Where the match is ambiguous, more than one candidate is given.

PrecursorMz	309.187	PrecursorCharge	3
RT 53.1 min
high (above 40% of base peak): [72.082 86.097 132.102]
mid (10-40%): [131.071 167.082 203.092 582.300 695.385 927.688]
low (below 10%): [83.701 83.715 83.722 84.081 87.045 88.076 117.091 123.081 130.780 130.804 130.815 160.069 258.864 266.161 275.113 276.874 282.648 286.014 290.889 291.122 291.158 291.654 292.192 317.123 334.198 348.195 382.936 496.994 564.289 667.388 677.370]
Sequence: KHSASALVL [99%]
Modified residues: none
Molecular formula: C41H72N12O12
Theoretical neutral mass: 924.5393 Da
Matched intensity: 60%
Backbone bonds with an ion: 4 of 8
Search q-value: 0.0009
Neutral mass: 924.539 Da
Stretches of unproven order: K1-H2, S3-A6
Fragment matches: 72.082 immonium V | 84.081 immonium K-NH3 | 86.097 immonium L/I | 132.102 y1 | 266.161 b2 | 282.648 b6-H2O^2 | 291.654 b6^2 | 348.195 b7^2 | 564.289 b6-H2O | 582.300 b6 | 667.388 a7 | 677.370 b7-H2O | 695.385 b7

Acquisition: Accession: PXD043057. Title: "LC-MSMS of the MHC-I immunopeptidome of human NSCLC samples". The origin of the sample is Homo sapiens. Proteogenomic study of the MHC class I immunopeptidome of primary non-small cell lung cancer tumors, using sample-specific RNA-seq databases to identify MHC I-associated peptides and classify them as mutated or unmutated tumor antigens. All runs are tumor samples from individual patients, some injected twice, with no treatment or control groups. Sample details: material: lung tumor tissue; clinical group: non-small cell lung carcinoma; extract: MHC class I immunoprecipitation (W6/32), eluted peptides. The peptides under study were measured in the absence of a protease digestion step. Measured on orbitrap.